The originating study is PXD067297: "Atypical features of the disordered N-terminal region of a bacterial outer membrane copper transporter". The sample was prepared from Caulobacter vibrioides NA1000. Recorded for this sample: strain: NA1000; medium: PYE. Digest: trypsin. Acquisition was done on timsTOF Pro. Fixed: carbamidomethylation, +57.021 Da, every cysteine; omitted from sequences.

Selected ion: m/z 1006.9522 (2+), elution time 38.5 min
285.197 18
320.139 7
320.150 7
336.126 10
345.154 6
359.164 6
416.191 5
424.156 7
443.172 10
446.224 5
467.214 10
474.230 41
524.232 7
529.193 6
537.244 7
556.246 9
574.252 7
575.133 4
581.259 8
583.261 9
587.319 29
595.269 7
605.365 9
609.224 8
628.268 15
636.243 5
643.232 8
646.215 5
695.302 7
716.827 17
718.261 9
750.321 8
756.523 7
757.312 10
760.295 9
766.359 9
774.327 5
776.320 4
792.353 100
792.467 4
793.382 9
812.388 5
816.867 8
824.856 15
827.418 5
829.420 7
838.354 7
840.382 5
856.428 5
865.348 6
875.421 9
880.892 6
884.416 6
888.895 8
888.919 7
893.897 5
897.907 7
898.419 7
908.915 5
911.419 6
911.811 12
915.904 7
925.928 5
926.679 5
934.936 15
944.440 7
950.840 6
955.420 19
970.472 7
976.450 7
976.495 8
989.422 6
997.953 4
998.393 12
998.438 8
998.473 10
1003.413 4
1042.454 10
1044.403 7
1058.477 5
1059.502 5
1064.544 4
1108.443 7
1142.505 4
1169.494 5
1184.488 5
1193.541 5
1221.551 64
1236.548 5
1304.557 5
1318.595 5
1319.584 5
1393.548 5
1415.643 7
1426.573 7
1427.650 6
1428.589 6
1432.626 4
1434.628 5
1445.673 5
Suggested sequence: AFPSAINQDNYPNGGFTAE, probability 99%
Molecular formula: C89H125N23O31
Monoisotopic mass: 2011.8912 Da
Share of listed intensity explained: 39%
Bonds covered: 11 of 18
Protein match: Glutamyl endopeptidase (sspA, P0C1U8)
Position in protein: 133-151
Species: Staphylococcus aureus
Precursor neutral mass: 2011.890 Da
Termini: one end was not made by the enzyme
Peak labels: {"y3": 320.150, "y4": 467.214, "b5": 474.230, "y5": 524.232, "y6": 581.259, "b6": 587.319, "y7": 695.302, "y8-H2O": 774.327, "y8": 792.353, "b8-NH3": 812.388, "b8": 829.420, "b9": 944.440, "y9": 955.420, "precursor-H2O²⁺": 997.953, "precursor-NH3²⁺": 998.438, "b10": 1058.477, "y11": 1184.488, "b11": 1221.551, "b12": 1318.595, "b13-NH3": 1415.643, "y13": 1426.573, "b13": 1432.626}